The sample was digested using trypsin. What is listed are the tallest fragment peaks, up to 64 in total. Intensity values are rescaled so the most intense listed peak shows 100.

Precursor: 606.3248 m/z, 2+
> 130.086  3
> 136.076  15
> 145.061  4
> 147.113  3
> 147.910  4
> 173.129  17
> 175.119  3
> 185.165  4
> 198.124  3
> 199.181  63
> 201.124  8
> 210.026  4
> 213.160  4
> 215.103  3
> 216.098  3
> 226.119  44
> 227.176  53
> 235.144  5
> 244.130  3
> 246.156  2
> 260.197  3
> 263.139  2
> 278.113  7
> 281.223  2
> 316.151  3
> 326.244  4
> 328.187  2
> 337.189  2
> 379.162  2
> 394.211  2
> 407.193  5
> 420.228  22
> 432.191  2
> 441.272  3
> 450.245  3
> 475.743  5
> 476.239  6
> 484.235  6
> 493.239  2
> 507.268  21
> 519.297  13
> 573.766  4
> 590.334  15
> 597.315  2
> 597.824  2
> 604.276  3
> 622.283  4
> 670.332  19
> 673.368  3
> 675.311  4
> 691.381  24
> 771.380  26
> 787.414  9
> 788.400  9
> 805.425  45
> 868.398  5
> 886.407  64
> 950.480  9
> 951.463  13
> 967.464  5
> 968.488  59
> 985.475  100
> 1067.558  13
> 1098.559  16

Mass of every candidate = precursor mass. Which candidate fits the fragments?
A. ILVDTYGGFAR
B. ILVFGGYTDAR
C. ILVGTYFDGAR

Select A (ILVDTYGGFAR). How many b and y ions match? 13 for A, 8 for B and 8 for C.

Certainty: high
What each peak is:
136.076  imm(Y)
175.119  y(1)
185.165  internal-LV-CO
199.181  a(2)
213.160  internal-LV
215.103  internal-VD
227.176  b(2)
246.156  y(2)
278.113  internal-YGG
316.151  internal-VDT
326.244  b(3)
328.187  internal-LVD
379.162  internal-TYGG
441.272  b(4)
450.245  y(4)
484.235  y(9)-H2O++
493.239  y(9)++
507.268  y(5)
597.315  parent-H2O++
670.332  y(6)
771.380  y(7)
868.398  y(8)-H2O
886.407  y(8)
967.464  y(9)-H2O
985.475  y(9)
1098.559  y(10)